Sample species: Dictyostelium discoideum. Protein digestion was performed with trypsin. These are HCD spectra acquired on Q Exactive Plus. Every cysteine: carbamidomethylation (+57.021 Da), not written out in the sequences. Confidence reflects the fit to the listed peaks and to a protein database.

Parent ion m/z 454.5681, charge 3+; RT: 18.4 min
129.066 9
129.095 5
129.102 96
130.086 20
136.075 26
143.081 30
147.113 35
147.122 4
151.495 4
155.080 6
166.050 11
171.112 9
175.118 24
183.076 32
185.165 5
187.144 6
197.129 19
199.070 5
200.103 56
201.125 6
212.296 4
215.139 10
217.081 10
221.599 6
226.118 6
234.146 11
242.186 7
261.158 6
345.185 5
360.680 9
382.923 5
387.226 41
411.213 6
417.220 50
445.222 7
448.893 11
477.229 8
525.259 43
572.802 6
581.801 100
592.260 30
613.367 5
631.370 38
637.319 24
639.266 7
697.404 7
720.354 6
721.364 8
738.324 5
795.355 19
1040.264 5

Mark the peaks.
y1-H2O (129.102), y1-NH3 (130.086), y1 (147.113), b2-NH3 (183.076), IT-CO internal (187.144), IT-H2O internal (197.129), TD-H2O internal (199.070), b2 (200.103), IT internal (215.139), TD internal (217.081), y2 (234.146), LK internal (242.186), y6^2+ (360.680), y7^2+ (417.220), precursor-NH3^3+ (448.893), y4 (477.229), y9^2+ (525.259), y10-H2O^2+ (572.802), y10^2+ (581.801), y5 (592.260), y11-NH3^2+ (637.319), y6 (720.354)

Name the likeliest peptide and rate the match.
1. AQITDLKDENSK: firm

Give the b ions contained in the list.
b2.